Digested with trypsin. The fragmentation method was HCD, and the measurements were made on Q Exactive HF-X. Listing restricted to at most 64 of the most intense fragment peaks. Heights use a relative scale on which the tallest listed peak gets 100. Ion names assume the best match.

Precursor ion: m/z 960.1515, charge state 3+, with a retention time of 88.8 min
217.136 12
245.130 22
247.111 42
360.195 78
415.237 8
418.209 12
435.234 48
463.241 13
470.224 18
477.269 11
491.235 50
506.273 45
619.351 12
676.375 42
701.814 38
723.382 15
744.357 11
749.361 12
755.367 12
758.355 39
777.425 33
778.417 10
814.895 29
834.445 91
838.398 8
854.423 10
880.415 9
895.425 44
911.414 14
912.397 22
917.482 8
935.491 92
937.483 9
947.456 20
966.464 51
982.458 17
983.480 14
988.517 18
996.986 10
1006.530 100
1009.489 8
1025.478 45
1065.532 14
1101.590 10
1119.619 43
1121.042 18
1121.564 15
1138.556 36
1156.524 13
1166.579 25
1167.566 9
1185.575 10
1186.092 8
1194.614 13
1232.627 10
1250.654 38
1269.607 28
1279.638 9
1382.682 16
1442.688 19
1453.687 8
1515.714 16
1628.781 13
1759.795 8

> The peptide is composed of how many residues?
Residue count: 26.

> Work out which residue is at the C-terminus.
That is arginine (R).

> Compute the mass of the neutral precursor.
2877.433 Da, calculated as (m/z − 1.00728) × 3.

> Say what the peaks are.
m/z 435.234: y3 +PYR
m/z 506.273: y4 +A
m/z 619.351: y5 +I
m/z 676.375: y6 +G
m/z 777.425: y7 +T
m/z 834.445: y8 +G
m/z 935.491: y9 +T
m/z 1006.530: y10 +A
m/z 1119.619: y11 +I
m/z 1250.654: y12 +M
m/z 1194.614: y22^2+
m/z 247.111: b2 +VM(+15.99)
m/z 360.195: b3 +L
m/z 491.235: b4 +M
m/z 701.814: b12^2+
m/z 1515.714: b13 +L
m/z 758.355: b13^2+
m/z 1628.781: b14 +I
m/z 814.895: b14^2+
m/z 880.415: b15^2+ +M
m/z 418.209: y3-NH3
m/z 245.130: y4-NH3^2+
m/z 917.482: y9-H2O
m/z 988.517: y10-H2O
m/z 1101.590: y11-H2O
m/z 1186.092: y22-NH3^2+
m/z 749.361: b13-H2O^2+
m/z 463.241: a4
m/z 470.224: PEDK internal

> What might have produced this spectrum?
VM(+15.99)LMPEDKPETDLIMIATGTGIAPYR, probability 99%

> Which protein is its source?
ferredoxin--NADP(+) reductase (Esi_0112_0005, D8LCX8), residues 224 to 249.

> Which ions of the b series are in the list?
b2, b3, b4, b12, b13, b14 and b15.